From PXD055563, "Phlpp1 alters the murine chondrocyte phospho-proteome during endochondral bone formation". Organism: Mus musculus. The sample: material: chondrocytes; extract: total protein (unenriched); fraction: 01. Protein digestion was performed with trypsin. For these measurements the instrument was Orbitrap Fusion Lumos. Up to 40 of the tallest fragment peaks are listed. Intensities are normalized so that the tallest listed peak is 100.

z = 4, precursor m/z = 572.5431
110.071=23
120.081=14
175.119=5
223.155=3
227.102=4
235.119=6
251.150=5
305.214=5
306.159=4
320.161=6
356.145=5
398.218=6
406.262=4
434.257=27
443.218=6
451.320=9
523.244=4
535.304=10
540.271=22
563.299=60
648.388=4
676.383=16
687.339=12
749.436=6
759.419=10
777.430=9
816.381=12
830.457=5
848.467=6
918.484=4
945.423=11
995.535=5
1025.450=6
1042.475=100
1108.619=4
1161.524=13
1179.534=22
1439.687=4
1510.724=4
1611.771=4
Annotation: {"175.119": "y1 +R", "306.159": "y2 +M", "443.218": "y3 +H", "540.271": "y4 +P", "687.339": "y5 +F", "816.381": "y6 +E", "945.423": "y7 +E", "1042.475": "y8 +P", "1179.534": "y9 +H", "1439.687": "y11 +FL", "1510.724": "y12 +A", "1611.771": "y13 +T", "434.257": "b1 +(tmtpro)-E", "563.299": "b2 +E", "676.383": "b3 +L", "777.430": "b4 +T", "848.467": "b5 +A", "995.535": "b6 +F", "1108.619": "b7 +L", "523.244": "y4-NH3", "1025.450": "y8-NH3", "1161.524": "y9-H2O", "759.419": "b4-H2O", "830.457": "b5-H2O", "406.262": "a1", "535.304": "a2", "648.388": "a3", "749.436": "a4", "223.155": "internal-LH-CO", "227.102": "internal-PE", "235.119": "internal-HP", "251.150": "internal-LH", "320.161": "internal-TAF", "356.145": "internal-PEE", "398.218": "internal-FLH", "110.071": "imm H", "120.081": "imm F", "305.214": "intact tag"}
Plausible peptides:
#1 (tmtpro)-EELTAFLHPEEFPHMR (99%)
Molecular formula: C98[13C]7H156N24[15N]2O29S
Intensity explained: 97%
Protein: Reticulocalbin-3 (Rcn3, Q8BH97)
Position in protein: 186-201
Residues whose order the peaks leave open: none